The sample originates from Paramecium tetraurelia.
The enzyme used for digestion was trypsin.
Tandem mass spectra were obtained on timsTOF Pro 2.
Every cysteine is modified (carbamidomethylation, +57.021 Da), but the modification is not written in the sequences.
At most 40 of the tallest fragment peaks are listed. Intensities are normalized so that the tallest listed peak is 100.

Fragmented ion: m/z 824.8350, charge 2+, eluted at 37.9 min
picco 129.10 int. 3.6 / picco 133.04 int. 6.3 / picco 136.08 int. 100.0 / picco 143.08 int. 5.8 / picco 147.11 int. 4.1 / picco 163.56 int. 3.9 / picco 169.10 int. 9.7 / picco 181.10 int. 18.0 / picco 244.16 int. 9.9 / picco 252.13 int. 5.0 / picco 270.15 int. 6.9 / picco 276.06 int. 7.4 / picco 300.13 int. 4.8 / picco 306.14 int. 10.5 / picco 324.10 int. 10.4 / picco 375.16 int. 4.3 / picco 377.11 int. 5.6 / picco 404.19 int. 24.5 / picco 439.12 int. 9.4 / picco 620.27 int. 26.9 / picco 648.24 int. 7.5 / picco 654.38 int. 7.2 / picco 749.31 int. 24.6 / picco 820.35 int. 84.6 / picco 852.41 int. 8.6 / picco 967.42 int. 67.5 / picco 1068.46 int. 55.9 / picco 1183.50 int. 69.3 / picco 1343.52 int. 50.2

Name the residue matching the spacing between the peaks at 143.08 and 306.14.
Between the peaks lies a gap of 163.06, matching tyrosine (Y), for which the residue mass is 163.06.

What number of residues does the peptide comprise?
14 residues in total.

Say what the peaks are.
y1 +K = 147.11, y2 +P = 244.16, y3 +C = 404.19, y5 +TD = 620.27, y6 +E = 749.31, y7 +A = 820.35, y8 +F = 967.42, y9 +T = 1068.46, y10 +D = 1183.50, y11 +C = 1343.52, b2 +AA = 143.08, b3 +Y = 306.14, y1-H2O = 129.10, internal CD = 276.06, internal YC = 324.10, internal CDT = 377.11, internal YCD = 439.12, immonium C(cam) = 133.04, immonium Y = 136.08

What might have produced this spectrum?
1) AAYCDTFAETDCPK (confidence 99%)

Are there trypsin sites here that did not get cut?
None.

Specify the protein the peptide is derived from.
Surface antigen A (A, Q6PQK6), residues 67 to 80 (shared; other genes: 7).

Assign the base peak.
For m/z 136.08, the assignment is immonium Y: the immonium ion of tyrosine.

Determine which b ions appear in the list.
b2 and b3.